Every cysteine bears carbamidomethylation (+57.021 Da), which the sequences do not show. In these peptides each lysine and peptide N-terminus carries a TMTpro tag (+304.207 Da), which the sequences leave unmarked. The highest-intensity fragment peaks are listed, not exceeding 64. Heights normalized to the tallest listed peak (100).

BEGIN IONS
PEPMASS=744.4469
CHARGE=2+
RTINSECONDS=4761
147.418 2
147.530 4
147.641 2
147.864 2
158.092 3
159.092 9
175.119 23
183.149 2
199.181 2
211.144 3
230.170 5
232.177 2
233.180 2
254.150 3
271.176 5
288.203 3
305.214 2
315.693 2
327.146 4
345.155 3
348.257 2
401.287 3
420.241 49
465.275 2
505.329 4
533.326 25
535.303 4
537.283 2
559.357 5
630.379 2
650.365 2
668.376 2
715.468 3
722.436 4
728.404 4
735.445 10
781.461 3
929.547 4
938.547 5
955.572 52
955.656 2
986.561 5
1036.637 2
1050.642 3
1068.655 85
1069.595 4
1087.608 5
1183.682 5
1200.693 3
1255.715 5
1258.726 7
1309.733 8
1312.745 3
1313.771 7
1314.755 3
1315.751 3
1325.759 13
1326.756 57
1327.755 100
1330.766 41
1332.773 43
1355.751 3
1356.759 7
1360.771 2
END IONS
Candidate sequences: {"DIPIWGTLIR": "99%"}
Modified residues: only the fixed ones | Precursor error: -2.7 ppm | Bonds covered: 8 of 9 | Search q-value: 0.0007 | Species: Mus musculus | Measured neutral mass: 1486.879 Da
Annotated peaks:
| m/z | ion |
|---|---|
| 158.092 | y1-NH3 |
| 159.092 | W immonium |
| 175.119 | y1 |
| 183.149 | int. IP-CO |
| 211.144 | int. IP |
| 271.176 | y2-NH3 |
| 288.203 | y2 |
| 305.214 | cleaved tag |
| 327.146 | int. WGT-H2O |
| 345.155 | int. WGT |
| 401.287 | y3 |
| 420.241 | b1 |
| 505.329 | a2 |
| 533.326 | b2 |
| 559.357 | y5 |
| 630.379 | b3 |
| 668.376 | int. PIWGTL |
| 728.404 | y6-NH3 |
| 735.445 | precursor-H2O++ |
| 929.547 | b5 |
| 938.547 | y8-NH3 |
| 955.572 | y8 |
| 986.561 | b6 |
| 1050.642 | y9-H2O |
| 1068.655 | y9 |
| 1069.595 | b7-H2O |
| 1087.608 | b7 |
| 1200.693 | b8 |
| 1313.771 | b9 |

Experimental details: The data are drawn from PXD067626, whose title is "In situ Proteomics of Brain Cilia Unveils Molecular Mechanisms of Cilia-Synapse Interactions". The sample comes from Mus musculus. Recorded for this sample: extract: streptavidin-enriched biotinylated proteins; fraction: fraction 10. Protease: trypsin. Precursors were fragmented using HCD.